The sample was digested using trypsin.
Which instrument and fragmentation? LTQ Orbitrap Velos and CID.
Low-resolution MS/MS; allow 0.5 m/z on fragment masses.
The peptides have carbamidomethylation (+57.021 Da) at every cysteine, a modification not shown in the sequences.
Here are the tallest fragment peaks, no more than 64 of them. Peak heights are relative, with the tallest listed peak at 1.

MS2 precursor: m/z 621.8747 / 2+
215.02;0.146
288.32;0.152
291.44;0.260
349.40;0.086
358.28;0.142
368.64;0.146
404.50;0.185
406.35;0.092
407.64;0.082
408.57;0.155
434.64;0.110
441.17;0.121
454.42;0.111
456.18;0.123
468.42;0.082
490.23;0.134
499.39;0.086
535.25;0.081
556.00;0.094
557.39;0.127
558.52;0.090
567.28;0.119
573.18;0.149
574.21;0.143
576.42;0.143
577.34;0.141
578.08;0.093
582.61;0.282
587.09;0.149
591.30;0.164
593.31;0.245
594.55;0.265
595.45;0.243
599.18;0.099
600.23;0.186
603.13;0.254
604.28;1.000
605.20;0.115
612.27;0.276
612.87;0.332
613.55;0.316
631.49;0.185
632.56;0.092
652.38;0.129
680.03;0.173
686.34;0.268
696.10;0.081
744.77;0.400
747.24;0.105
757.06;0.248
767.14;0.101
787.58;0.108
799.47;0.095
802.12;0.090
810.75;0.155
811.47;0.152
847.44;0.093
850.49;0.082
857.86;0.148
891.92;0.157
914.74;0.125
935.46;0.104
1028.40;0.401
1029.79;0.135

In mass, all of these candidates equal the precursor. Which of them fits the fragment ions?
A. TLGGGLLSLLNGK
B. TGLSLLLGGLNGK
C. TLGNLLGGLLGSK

C.

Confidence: near certain, 99%
Fragment assignments: 291.44 y3; 404.50 y4; 631.49 y7; 744.77 y8; 857.86 y9; 1028.40 y11; 499.39 b5; 594.55 b6-18; 358.28 a4; 612.87 precursor-18^2+; 632.56 y7 M+1